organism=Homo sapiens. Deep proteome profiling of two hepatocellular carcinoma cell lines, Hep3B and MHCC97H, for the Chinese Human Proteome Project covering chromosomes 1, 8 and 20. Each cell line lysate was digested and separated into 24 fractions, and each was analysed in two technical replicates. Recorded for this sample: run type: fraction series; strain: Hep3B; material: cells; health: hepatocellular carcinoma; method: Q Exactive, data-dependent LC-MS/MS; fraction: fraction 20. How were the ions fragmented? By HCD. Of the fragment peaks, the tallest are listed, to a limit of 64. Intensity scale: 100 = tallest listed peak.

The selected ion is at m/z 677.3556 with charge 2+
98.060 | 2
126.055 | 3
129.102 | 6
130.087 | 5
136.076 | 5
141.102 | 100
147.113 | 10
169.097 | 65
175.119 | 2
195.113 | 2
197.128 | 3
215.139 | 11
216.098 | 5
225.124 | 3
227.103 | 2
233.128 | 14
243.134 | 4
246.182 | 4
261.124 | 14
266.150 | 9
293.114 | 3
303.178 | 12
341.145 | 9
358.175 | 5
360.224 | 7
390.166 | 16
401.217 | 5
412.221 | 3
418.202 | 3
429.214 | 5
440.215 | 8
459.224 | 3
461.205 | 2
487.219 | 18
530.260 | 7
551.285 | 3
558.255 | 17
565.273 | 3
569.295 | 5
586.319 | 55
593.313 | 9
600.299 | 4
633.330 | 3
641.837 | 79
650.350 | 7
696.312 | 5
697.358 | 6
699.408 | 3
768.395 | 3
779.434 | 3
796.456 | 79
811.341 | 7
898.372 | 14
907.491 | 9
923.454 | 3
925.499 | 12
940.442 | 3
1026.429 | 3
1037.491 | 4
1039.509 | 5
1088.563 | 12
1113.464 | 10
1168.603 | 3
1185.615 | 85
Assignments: y1-H2O = 129.102; y1-NH3 = 130.087; imm Y = 136.076; a2 = 141.102; y1 = 147.113; b2 = 169.097; int PP = 195.113; int EP = 227.103; int PY-CO = 233.128; y2 = 246.182; int PY = 261.124; b3 = 266.150; int YE = 293.114; int PEN = 341.145; int PPY = 358.175; y3 = 360.224; int PYE = 390.166; a4 = 401.217; b4 = 429.214; int PENV = 440.215; int PPYE = 487.219; a5 = 530.260; int PLPEN = 551.285; b5 = 558.255; y5-NH3 = 569.295; y5 = 586.319; y10²⁺ = 593.313; int PYEPL = 600.299; y11-NH3²⁺ = 633.330; y11²⁺ = 641.837; int PLPENV = 650.350; int PPYEPL = 697.358; y6 = 699.408; b7 = 768.395; y7-NH3 = 779.434; y7 = 796.456; y8-H2O = 907.491; y8 = 925.499; y9 = 1088.563; y10 = 1185.615
Proposed peptides:
#1 APPYEPLPENVK: 0.99
Mods: none
Chemical formula: C63H96N14O19
Theoretical neutral mass: 1352.6976 Da
Error: -0.7 ppm
Intensity explained: 86%
Protein match: DNA topoisomerase 1 (TOP1, P11387)
Position in protein: 228-239
Organism: Homo sapiens